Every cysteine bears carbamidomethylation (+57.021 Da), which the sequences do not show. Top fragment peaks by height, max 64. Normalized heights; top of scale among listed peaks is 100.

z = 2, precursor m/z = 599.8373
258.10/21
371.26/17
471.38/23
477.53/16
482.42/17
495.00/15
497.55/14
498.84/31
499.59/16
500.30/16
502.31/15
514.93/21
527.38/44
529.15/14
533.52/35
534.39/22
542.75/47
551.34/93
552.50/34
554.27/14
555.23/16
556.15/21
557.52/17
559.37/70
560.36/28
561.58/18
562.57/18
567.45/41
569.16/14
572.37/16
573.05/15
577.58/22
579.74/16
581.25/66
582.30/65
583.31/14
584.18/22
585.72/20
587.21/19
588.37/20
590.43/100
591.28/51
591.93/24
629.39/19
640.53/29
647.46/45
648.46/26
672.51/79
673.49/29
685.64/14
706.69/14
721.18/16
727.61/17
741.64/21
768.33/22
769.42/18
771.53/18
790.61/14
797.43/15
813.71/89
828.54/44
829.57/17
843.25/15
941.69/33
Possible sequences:
#1 WALGVIGAQAGR (confident, 99%)
Formula: C54H87N17O14
Precursor error: -1.5 ppm
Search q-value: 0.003
Neutral mass: 1197.660 Da
Interpreted peaks: 258.10: b2 | 371.26: b3 | 471.38: y10++ | 502.31: y5 | 527.38: b5 | 559.37: y6 | 560.36: y6 iso1 | 640.53: b6 | 672.51: y7 | 673.49: y7 iso1 | 771.53: y8 | 828.54: y9 | 829.57: y9 iso1 | 941.69: y10

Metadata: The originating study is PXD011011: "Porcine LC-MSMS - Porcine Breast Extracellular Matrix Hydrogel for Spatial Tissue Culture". The biological source of the sample is Sus scrofa domesticus. Breast fatty tissue homogenised, defatted, decellularised with Triton X-100 or CHAPSO plus lipase, lyophilised; ECM proteins extracted with NaCl and urea/thiourea gradient, pooled, dialysed; LC-MS/MS on LTQ Orbitrap Elite. Sample conditions: material: decellularized breast fatty tissue extracellular matrix. enzyme=trypsin. The instrument in this experiment was LTQ Orbitrap Elite. Low-resolution MS/MS; allow 0.5 m/z on fragment masses.